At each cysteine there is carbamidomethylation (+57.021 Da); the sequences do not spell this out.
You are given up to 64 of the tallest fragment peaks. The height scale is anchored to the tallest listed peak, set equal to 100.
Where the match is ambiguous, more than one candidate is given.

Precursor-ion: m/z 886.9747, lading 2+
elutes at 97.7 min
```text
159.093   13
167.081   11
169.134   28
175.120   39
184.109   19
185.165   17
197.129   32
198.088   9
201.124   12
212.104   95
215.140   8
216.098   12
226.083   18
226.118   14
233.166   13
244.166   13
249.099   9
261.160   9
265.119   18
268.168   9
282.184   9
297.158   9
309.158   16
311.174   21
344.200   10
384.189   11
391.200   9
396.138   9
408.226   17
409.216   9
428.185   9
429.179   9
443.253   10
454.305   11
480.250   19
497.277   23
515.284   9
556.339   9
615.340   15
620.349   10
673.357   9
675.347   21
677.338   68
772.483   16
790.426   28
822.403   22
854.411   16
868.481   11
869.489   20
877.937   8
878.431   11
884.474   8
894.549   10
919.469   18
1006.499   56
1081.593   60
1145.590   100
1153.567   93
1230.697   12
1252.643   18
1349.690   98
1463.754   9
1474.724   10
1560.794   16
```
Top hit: VLPNPVFSELPQNYR
Match confidence: 0.99
Explained intensity: 40%
From protein: phytanoyl-CoA dioxygenase (692832, Q2F666)
Species: Bombyx mori
Order taken from the database: V1-L2, P3-N4, P11-Y14
Peak labels:
* 1349.69 = y11
* 1153.57 = y9
* 677.34 = y5
* 1006.50 = y8
* 175.12 = y1
* 790.43 = y6
* 675.35 = y11++
* 311.17 = int. NPV
* 919.47 = y7
* 1252.64 = y10
* 408.23 = int. PNPV
* 185.17 = a2
* 1560.79 = y13
* 309.16 = int. PNP
* 344.20 = int. PVF
* 673.36 = int. PVFSEL

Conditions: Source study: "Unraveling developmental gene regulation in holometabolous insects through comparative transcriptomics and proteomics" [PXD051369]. Organism of origin: Bombyx mori. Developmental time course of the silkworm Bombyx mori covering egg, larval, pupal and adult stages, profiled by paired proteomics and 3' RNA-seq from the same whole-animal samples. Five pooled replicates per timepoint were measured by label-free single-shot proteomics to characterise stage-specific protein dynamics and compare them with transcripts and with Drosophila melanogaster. Proteins were proteolysed with trypsin. The fragmentation method was HCD, and the measurements were made on Orbitrap Exploris 480.